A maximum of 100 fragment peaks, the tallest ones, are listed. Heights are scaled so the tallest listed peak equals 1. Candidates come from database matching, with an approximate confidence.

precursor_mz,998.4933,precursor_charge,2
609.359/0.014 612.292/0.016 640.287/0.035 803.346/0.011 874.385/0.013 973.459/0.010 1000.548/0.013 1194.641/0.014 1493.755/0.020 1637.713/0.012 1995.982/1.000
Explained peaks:
y5 609.36
y13 1493.76
b6 640.29
b7 +Y 803.35
b8 +A 874.39
b9 +V 973.46
b15 1637.71
a6 612.29
precursor 1995.98
Possible sequences:
1. GC[+57.0215]TALHYAVLADDYSIVK | 90%
Modified residues: carbamidomethylation on C2; Cleavages seen: 7 of 17; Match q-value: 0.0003; From protein: Mitochondrial disaggregase (Clpb, Q60649); Residues: 236-253; Measured neutral mass: 1994.972 Da; Order not shown by the fragments: G1-L5, L10-D13, Y14-S15, I16-K18

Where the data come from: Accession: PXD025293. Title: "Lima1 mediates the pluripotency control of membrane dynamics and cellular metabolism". This sample is of Mus musculus origin. The sample: treatment: proximity-dependent biotinylation of Lima1 interactors; extract: anti-biotin antibody enrichment of biotinylated peptides. Proteins were subjected to digestion with trypsin. Analysis was carried out on timsTOF Pro. Fragments with a clear isotope pattern were recalculated as singly charged ions.